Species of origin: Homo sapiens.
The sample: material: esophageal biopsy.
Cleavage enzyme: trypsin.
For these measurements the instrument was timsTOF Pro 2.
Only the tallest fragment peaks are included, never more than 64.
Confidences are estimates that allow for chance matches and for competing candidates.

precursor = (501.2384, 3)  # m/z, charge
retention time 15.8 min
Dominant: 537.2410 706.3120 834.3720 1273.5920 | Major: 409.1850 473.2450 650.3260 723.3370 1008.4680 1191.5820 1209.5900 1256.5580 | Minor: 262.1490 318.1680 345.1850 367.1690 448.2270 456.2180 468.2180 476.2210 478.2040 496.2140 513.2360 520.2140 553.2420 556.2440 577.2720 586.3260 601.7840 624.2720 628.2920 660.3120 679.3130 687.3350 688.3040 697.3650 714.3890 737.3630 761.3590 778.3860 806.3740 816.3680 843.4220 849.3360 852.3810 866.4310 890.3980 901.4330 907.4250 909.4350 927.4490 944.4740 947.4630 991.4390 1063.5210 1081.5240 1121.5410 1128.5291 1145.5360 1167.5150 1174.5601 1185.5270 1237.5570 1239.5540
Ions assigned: 262.15 = y2, 409.19 = y3, 537.24 = y4, 650.33 = y5, 778.39 = y6, 907.43 = y7, 1008.47 = y8, 1145.54 = y9, 601.78 = y10++, 1273.59 = y11, 852.38 = b8, 345.19 = y3-CH4SO, 473.25 = y4-CH4SO, 520.21 = y4-NH3, 586.33 = y5-CH4SO, 714.39 = y6-CH4SO, 761.36 = y6-NH3, 890.40 = y7-NH3, 944.47 = y8-CH4SO, 991.44 = y8-NH3, 1185.53 = y10-NH3, 1209.59 = y11-CH4SO, 1256.56 = y11-NH3, 628.29 = y11-H2O++, 476.22 = b5-H2O, 577.27 = b6-H2O, 706.31 = b7-H2O, 834.37 = b8-H2O, 947.46 = b9-H2O, 367.17 = int(AGHT), 496.21 = int(HTEQ)
Top candidate: EVAGHTEQLQM(ox)SR
Estimated probability: 0.99
Could also be: none in contention
PTMs: oxidation on M11
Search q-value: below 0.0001
From protein: Keratin, type I cytoskeletal 19 (KRT19, P08727)
Protein positions: 281-293
Neutral mass: 1500.693 Da